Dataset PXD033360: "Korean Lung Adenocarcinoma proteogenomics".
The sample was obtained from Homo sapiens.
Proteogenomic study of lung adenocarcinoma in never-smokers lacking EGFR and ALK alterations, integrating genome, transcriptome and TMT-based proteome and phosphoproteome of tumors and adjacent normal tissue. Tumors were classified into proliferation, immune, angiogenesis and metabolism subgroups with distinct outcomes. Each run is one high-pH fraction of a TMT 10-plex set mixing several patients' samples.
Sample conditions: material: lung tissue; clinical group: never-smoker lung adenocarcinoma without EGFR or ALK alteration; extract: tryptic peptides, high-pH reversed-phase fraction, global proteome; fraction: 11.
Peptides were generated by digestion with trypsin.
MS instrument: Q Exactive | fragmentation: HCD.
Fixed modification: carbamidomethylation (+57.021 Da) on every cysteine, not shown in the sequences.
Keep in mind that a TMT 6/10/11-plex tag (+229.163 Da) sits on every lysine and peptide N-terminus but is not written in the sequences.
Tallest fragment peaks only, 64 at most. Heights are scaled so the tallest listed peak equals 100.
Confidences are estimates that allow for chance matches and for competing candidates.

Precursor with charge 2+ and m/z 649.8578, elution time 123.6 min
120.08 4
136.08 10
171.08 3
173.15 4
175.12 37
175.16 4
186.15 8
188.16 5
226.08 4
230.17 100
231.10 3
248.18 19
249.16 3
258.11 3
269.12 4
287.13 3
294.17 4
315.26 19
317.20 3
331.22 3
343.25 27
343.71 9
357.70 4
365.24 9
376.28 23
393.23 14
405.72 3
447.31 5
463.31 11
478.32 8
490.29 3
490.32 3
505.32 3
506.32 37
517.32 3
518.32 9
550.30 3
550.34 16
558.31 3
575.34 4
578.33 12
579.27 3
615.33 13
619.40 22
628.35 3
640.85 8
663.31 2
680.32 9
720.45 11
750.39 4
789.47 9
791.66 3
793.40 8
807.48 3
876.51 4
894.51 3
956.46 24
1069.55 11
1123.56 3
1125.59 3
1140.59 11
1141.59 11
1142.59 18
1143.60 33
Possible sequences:
#1 LYLTSSTER, probability 90%
Modified residues: only the fixed ones
Calculated mass: 1297.7081 Da
Bond coverage: 7 of 8
From protein: Disintegrin and metalloproteinase domain-containing protein 17 (ADAM17, P78536)
Position in protein: 81-89
Species: Homo sapiens
Residues the ladder does not order: T7-E8
Peaks accounted for: 136.08 -> Imm-Y; 175.12 -> y1; 230.17 -> tag ion; 287.13 -> y2-NH3; 315.26 -> a1; 343.25 -> b1; 478.32 -> a2; 506.32 -> b2; 579.27 -> y5; 619.40 -> b3; 640.85 -> p-H2O 2+; 680.32 -> y6; 720.45 -> b4; 789.47 -> b5-H2O; 793.40 -> y7; 807.48 -> b5; 876.51 -> b6-H2O; 894.51 -> b6; 956.46 -> y8